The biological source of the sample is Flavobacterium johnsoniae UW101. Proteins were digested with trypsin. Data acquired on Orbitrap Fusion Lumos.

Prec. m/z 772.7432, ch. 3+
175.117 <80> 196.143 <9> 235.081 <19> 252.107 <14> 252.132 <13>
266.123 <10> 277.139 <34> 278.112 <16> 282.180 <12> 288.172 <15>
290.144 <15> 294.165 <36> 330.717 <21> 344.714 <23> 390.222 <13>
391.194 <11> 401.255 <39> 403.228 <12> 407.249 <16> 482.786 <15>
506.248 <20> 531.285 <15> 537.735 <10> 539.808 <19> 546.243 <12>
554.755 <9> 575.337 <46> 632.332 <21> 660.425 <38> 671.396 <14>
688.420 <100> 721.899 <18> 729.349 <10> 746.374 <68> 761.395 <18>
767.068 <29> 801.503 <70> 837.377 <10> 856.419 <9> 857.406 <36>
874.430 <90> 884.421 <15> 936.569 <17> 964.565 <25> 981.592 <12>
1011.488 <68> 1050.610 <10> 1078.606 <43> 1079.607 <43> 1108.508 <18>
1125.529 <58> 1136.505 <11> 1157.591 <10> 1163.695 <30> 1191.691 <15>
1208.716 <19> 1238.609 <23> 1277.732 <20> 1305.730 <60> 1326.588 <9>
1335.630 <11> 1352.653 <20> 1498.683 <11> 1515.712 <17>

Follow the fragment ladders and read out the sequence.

The 3+ precursor ion, m/z 772.7432, has neutral mass 2315.208 Da.

y ladder from the C-terminus, baseline water + proton = 19.018:
y1 175.117: +156.099 = R
y2 290.144: +115.027 = D
y3 403.228: +113.084 = L/I
y4 531.285: +128.057 = Q
y5 632.332: +101.047 = T
y6 746.374: +114.042 = N
y7 874.430: +128.056 = Q
y8 1011.488: +137.058 = H
y9 1125.529: +114.041 = N
y10 1238.609: +113.080 = L/I
y11 1352.653: +114.044 = N
y12 1515.712: +163.059 = Y
Remaining mass between the last y ion and MH+: 800.50 = a gap that this step does not resolve

Series: b; read from: N-terminus; start: a proton (1.007):
b2 294.165: +293.158 = a gap that may be H + R (this step gives no order)
b3 407.249: +113.084 = L/I
b5 575.337: +168.088 = a gap that may be A + P (this step gives no order)
b6 688.420: +113.083 = L/I
b7 801.503: +113.083 = L/I
b8 964.565: +163.062 = Y
b9 1078.606: +114.041 = N
b10 1191.691: +113.085 = L/I
b11 1305.730: +114.039 = N

From these steps alone: (293.158 Da)L(168.088 Da)LLYNLNHQNTQLDR. Mass does not tell L from I, so L stands for either.

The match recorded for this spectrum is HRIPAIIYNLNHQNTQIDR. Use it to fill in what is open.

293.158: HR, 293.160 by calculation
168.088: PA, 168.090 by calculation
Its calculated mass is 2315.225 Da, and the precursor gives 2315.208.

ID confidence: high, 99%
Marked peaks:
- 688.420: b6
- 874.430: y7
- 175.117: y1
- 801.503: b7
- 746.374: y6
- 1011.488: y8
- 1305.730: b11
- 1125.529: y9
- 575.337: b5
- 1079.607: b9 isotope
- 1078.606: b9
- 401.255: b7++
- 660.425: a6
- 294.165: b2
- 857.406: y7-NH3
- 277.139: b2-NH3
- 1163.695: a10
- 767.068: p-NH3+++
- 964.565: b8
- 1238.609: y10
- 344.714: b6++
- 632.332: y5
- 506.248: y8++
- 1277.732: a11
- 1352.653: y11
- 539.808: b9++
- 1108.508: y9-NH3
- 721.899: b12++
- 1515.712: y12
- 936.569: a8
- 407.249: b3
- 278.112: internal YN
- 290.144: y2
- 288.172: b5++
- 531.285: y4
- 1191.691: b10
- 482.786: b8++
- 252.107: internal NH
- 671.396: b6-NH3
- 390.222: b3-NH3
- 282.180: internal IPA
- 403.228: y3
- 1498.683: y12-NH3
- 391.194: internal IYN
- 1335.630: y11-NH3
- 1050.610: a9
- 266.123: internal HQ
- 729.349: y6-NH3
- 554.755: y9-NH3++
- 856.419: y7-H2O